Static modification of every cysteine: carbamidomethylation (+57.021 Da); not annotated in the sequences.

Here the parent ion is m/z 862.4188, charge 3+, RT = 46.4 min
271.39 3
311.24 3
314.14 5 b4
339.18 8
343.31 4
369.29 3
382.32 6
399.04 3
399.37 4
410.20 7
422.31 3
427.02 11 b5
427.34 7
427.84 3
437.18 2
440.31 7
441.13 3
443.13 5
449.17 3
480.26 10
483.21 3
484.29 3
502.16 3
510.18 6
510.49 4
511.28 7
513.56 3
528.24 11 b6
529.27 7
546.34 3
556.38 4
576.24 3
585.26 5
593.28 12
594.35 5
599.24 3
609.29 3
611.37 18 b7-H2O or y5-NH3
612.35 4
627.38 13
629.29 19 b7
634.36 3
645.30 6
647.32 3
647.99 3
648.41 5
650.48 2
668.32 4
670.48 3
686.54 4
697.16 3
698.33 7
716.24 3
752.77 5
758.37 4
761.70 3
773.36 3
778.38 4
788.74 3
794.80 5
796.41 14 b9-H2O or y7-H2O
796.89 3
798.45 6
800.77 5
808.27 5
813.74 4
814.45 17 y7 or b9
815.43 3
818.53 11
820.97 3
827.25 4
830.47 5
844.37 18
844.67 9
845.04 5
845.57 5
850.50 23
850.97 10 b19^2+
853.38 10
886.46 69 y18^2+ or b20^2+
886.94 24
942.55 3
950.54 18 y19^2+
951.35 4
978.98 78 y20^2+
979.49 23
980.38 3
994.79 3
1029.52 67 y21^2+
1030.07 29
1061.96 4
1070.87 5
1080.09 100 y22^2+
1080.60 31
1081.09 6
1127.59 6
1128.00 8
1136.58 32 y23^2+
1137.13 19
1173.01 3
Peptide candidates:
1. GGAQLTTGQPAVSTGSTGEAEGERPAR, 0.90
PTMs: none
Theoretical neutral mass: 2584.2477 Da
Backbone bonds with an ion: 6 of 26
Protein match: Uncharacterized protein (AB1Y20_002960, A0AB34JBU8)
Residues the ladder does not order: G1-Q4, Q9-E19, A20-R27

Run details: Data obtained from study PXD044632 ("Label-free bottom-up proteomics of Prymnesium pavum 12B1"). Material from Prymnesium parvum was analysed. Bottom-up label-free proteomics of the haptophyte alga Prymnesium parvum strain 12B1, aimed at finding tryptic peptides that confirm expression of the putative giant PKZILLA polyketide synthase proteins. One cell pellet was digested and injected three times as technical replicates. Recorded for this sample: strain: 12B1; material: lyophilized cell pellet; extract: tryptic peptides (urea/SDS lysate). The enzyme used for digestion was trypsin. Mass spectrometer: Orbitrap Fusion. Fragmentation method: CID. Expect fragment mass errors of up to 0.5 m/z.